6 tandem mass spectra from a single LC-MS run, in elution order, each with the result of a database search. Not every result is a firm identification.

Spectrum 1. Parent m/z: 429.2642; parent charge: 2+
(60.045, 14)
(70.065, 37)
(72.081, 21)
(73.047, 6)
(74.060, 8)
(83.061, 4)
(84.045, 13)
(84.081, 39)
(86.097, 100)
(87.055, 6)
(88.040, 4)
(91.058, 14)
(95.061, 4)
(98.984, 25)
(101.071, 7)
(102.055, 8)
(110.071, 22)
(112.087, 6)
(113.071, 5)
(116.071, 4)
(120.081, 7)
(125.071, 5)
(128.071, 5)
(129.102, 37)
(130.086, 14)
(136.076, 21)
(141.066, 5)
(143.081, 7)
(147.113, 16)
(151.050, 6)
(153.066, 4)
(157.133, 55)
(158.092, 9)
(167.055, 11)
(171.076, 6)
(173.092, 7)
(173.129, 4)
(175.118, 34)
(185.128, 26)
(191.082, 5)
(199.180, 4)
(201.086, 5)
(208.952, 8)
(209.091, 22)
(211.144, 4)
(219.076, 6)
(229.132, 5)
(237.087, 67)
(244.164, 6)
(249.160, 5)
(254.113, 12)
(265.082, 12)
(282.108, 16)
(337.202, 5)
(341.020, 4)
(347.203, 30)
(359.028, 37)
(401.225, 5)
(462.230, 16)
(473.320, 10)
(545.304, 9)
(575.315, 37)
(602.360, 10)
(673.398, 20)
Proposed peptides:
  ALAEAVRK 65%
  none of these 35%
What each peak is: 147.113 -> y1 +K, 473.320 -> y4 +AVR, 602.360 -> y5 +E, 673.398 -> y6 +A, 337.202 -> y6^2, 185.128 -> b2 +AL, 129.102 -> y1-H2O, 130.086 -> y1-NH3, 347.203 -> b7-H2O^2, 157.133 -> a2, 72.081 -> imm(V), 84.045 -> imm(E-H2O), 84.081 -> imm(K-NH3), 86.097 -> imm(L/I), 102.055 -> imm(E), 112.087 -> imm(R-NH3)

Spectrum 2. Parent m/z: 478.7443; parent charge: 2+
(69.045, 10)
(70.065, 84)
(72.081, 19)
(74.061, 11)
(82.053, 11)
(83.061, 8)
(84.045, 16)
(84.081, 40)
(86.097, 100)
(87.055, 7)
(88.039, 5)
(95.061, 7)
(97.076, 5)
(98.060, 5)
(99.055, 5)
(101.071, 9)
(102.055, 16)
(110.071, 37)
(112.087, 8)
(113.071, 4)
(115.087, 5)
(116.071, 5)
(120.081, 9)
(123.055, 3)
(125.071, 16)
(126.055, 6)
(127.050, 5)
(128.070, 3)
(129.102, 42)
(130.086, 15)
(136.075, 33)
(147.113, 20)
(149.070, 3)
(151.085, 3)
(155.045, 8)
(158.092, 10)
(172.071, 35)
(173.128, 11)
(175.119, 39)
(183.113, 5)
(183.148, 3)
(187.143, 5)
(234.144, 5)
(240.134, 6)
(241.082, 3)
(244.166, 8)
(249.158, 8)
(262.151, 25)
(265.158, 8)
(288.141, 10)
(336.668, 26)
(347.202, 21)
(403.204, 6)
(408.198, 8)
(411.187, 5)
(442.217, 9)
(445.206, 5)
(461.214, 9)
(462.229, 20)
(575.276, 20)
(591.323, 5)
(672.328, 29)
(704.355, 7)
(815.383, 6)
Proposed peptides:
  GNLPPTDSR 65%
  none of these 35%
What each peak is: 175.119 -> y1 +R, 262.151 -> y2 +S, 575.276 -> y5 +PTD, 288.141 -> y5^2, 672.328 -> y6 +P, 336.668 -> y6^2, 172.071 -> b2 +GN, 158.092 -> y1-NH3, 155.045 -> b2-NH3, 462.229 -> b5-NH3, 411.187 -> internal-PPTD, 70.065 -> imm(P), 74.061 -> imm(T), 86.097 -> imm(L/I), 87.055 -> imm(N), 88.039 -> imm(D), 112.087 -> imm(R-NH3)

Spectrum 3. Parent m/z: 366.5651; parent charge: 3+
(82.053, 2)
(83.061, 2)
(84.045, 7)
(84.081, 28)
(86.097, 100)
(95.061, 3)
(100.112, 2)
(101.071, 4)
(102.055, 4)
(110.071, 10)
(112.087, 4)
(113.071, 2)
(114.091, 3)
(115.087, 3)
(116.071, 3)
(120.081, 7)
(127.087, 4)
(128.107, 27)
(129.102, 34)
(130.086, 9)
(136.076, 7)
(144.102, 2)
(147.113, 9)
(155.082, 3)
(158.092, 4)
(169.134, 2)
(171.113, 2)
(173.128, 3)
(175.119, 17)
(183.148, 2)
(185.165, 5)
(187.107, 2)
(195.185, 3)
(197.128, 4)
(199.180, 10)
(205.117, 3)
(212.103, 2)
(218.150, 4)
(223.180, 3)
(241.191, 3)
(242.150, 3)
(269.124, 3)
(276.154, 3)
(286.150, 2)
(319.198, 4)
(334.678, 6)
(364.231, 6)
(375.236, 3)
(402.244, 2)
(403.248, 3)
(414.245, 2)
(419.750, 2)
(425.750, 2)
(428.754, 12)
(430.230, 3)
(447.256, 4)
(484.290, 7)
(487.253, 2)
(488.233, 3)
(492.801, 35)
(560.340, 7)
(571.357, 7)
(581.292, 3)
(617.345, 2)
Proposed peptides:
  IKERPVSLR 95%
Mods: none; Chemical formula: C48H88N16O13; Intensity explained: 52%; Taxon: Saccharomyces cerevisiae
What each peak is: 175.119 -> y1 +R, 375.236 -> y3 +SL, 571.357 -> y5 +PV, 364.231 -> y6^2 +R, 428.754 -> y7^2 +E, 492.801 -> y8^2 +K, 158.092 -> y1-NH3, 419.750 -> y7-H2O^2, 484.290 -> y8-NH3^2, 169.134 -> internal-PV-CO, 187.107 -> internal-VS, 197.128 -> internal-PV, 286.150 -> internal-ER, 414.245 -> internal-KER, 84.045 -> imm(E-H2O), 84.081 -> imm(K-NH3), 86.097 -> imm(L/I), 102.055 -> imm(E), 112.087 -> imm(R-NH3)

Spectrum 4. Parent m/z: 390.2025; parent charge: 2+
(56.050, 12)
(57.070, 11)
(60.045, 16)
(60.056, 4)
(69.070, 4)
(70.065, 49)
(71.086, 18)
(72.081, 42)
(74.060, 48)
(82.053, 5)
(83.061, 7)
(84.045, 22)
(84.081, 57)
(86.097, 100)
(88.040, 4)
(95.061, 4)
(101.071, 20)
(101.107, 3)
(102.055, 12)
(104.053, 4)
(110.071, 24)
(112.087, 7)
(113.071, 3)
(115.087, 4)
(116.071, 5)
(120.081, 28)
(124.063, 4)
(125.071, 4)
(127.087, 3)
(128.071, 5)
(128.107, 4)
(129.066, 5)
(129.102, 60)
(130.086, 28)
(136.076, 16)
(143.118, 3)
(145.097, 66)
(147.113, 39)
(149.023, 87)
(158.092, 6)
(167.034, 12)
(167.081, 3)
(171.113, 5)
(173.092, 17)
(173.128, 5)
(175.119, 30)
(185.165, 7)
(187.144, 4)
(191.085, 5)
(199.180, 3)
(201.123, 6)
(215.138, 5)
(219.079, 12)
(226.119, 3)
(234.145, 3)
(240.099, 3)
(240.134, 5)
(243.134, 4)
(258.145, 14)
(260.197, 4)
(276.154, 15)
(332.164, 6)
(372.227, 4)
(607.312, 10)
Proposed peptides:
  TASMLEK 35%
  none of these 65%
What each peak is: 147.113 -> y1 +K, 276.154 -> y2 +E, 607.312 -> y5 +SML, 173.092 -> b2 +TA, 129.102 -> y1-H2O, 130.086 -> y1-NH3, 258.145 -> y2-H2O, 74.060 -> a1, 145.097 -> a2, 332.164 -> internal-SML, 60.045 -> imm(S), 84.045 -> imm(E-H2O), 84.081 -> imm(K-NH3), 86.097 -> imm(L/I), 101.107 -> imm(K), 102.055 -> imm(E), 104.053 -> imm(M)

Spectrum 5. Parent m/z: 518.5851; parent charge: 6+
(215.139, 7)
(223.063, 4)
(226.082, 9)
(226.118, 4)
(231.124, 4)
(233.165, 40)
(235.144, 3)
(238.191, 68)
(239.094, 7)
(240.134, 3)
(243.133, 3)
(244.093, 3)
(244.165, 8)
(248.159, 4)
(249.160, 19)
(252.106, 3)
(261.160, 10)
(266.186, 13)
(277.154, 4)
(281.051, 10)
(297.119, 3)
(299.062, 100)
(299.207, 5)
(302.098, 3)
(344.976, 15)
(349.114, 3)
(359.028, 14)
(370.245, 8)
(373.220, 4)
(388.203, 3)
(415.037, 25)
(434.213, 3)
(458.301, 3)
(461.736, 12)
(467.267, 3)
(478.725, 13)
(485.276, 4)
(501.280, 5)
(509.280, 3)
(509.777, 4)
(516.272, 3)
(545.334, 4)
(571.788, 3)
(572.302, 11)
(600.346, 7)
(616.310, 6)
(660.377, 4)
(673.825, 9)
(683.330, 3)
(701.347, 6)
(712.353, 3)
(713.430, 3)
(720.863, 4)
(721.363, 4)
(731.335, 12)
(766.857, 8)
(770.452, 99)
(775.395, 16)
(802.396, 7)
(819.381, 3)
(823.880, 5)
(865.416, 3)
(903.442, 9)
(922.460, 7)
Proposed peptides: no confident match

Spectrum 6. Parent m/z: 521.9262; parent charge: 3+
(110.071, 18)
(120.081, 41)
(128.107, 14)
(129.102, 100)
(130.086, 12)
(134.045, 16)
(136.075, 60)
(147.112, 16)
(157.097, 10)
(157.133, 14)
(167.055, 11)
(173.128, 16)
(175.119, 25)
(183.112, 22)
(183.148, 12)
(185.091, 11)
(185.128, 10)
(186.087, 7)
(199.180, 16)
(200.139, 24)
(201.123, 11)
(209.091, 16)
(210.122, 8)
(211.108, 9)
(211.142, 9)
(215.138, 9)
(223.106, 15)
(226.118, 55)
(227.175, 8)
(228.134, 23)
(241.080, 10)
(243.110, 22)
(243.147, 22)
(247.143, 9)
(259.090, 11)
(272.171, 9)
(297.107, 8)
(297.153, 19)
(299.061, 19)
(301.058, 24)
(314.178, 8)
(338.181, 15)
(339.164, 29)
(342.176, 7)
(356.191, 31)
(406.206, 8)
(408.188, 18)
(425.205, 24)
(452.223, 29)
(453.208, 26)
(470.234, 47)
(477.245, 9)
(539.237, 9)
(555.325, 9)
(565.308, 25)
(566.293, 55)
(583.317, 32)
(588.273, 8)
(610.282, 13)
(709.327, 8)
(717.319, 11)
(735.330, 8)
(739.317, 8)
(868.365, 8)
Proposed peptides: not identified

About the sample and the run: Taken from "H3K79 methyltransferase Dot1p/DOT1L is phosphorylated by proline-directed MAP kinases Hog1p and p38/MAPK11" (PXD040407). Species sampled: Saccharomyces cerevisiae. Peptides were generated by digestion with trypsin. Instrument used: Q Exactive HF.